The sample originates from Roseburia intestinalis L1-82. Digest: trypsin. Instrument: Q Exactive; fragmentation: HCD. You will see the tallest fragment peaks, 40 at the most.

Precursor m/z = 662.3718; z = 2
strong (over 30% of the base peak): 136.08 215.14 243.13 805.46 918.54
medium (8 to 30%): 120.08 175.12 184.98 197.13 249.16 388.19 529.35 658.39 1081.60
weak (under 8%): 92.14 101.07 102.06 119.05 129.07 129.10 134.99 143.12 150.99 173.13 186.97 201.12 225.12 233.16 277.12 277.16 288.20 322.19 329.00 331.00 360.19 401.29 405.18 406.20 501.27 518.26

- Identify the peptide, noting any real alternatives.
  ELYLFEQLLR
Chance of being right: 99%
Other candidates: none in contention

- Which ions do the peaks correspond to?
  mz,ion
136.08,imm(Y)
805.46,y6
215.14,a2
243.13,b2
918.54,y7
658.39,y5
1081.60,y8
175.12,y1
120.08,imm(F)
249.16,internal LY-CO
529.35,y4
388.19,b3-H2O
102.06,a1
225.12,b2-H2O
288.20,y2
406.20,b3
277.16,internal LY
401.29,y3
101.07,imm(Q)
405.18,internal FEQ
277.12,internal FE
518.26,internal LFEQ
501.27,b4-H2O